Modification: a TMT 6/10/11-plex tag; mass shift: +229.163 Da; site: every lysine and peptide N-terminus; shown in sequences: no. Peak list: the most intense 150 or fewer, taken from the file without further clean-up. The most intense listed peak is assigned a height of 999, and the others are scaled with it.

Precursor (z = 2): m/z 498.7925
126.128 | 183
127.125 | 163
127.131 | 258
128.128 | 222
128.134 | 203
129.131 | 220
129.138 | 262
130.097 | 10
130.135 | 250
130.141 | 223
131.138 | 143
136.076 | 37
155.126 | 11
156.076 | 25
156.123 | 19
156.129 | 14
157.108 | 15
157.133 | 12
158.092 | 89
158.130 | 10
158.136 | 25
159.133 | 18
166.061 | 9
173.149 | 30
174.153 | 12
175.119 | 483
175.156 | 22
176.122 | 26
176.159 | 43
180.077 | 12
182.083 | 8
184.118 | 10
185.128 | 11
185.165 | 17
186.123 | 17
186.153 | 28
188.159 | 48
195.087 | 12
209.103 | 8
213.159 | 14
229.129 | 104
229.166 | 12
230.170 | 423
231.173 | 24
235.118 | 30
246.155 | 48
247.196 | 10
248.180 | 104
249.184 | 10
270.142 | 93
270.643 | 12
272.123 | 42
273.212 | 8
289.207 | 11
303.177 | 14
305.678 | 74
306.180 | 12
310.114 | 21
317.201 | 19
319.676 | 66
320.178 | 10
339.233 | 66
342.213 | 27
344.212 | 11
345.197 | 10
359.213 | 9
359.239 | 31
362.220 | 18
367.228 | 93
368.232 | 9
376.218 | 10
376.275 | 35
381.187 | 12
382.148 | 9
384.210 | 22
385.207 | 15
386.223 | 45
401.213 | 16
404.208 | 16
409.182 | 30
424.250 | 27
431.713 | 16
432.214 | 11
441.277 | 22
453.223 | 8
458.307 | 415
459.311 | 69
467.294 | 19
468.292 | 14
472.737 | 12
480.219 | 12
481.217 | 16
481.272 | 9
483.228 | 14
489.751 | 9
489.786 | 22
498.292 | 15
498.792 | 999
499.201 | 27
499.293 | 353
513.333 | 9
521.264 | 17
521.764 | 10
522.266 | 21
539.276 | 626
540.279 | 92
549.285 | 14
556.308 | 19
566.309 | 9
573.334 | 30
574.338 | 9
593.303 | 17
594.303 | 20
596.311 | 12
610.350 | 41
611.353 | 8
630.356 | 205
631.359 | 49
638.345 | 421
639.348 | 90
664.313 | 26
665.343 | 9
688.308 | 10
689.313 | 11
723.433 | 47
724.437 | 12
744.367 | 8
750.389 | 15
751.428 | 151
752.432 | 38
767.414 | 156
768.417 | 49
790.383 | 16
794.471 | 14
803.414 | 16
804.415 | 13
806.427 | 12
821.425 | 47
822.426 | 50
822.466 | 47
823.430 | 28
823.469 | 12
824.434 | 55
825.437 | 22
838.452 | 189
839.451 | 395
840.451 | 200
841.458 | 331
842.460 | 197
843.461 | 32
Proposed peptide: HGDVIAR
Confidence in the match: 99%
Modifications: only the fixed ones
Elemental formula: C40[13C]4H74N13[15N]O12
Theoretical neutral mass: 995.5715 Da
Matched intensity: 70%
Backbone bonds with an ion: 6 of 6
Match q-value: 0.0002
Protein: Spectrin alpha chain (alpha-Spec, P13395)
Protein's organism: Drosophila melanogaster
Residues whose order the peaks leave open: none
Interpreted peaks: 126.128 [reporter ion], 127.125 [reporter ion], 127.131 [reporter ion], 128.128 [reporter ion], 128.134 [reporter ion], 129.131 [reporter ion], 129.138 [reporter ion], 130.135 [reporter ion], 130.141 [reporter ion], 131.138 [reporter ion], 157.108 [y1-H2O+], 157.133 [internal IA-CO], 158.092 [y1-NH3+], 175.119 [y1+], 176.122 [y1+ isotope], 185.128 [internal IA], 185.165 [internal VI-CO], 213.159 [internal VI], 229.129 [y2-NH3+], 230.170 [tag ion], 231.173 [tag ion isotope], 246.155 [y2+], 272.123 [internal GDV], 319.676 [b4++], 320.178 [b4++ isotope], 339.233 [a1+], 342.213 [y3-NH3+], 359.239 [y3+], 367.228 [b1+], 368.232 [b1+ isotope], 376.218 [b5++], 385.207 [internal GDVI], 424.250 [b2+], 441.277 [y4-NH3+], 458.307 [y4+], 459.311 [y4+ isotope], 489.786 [precursor-H2O++], 498.792 [precursor++], 499.293 [precursor++ isotope], 521.264 [b3-H2O+], 539.276 [b3+], 540.279 [b3+ isotope], 556.308 [y5-NH3+], 573.334 [y5+], 574.338 [y5+ isotope], 610.350 [a4+], 611.353 [a4+ isotope], 630.356 [y6+], 631.359 [y6+ isotope], 638.345 [b4+], 639.348 [b4+ isotope], 723.433 [a5+], 724.437 [a5+ isotope], 751.428 [b5+], 752.432 [b5+ isotope], 794.471 [a6+], 822.466 [b6+], 823.469 [b6+ isotope]

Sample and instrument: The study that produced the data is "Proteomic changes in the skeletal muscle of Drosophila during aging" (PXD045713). Material from Drosophila melanogaster was analysed. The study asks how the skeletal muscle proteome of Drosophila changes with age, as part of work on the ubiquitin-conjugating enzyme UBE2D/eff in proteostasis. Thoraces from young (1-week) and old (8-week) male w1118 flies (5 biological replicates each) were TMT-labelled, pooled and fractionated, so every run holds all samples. Sample details: run type: fraction series; strain: w1118; material: thorax (skeletal muscle), male; mixed conditions: age 1 week and 8 weeks; fraction: 5. The peptides result from digestion with trypsin. The measurements used Orbitrap Fusion as the mass spectrometer and HCD for fragmentation.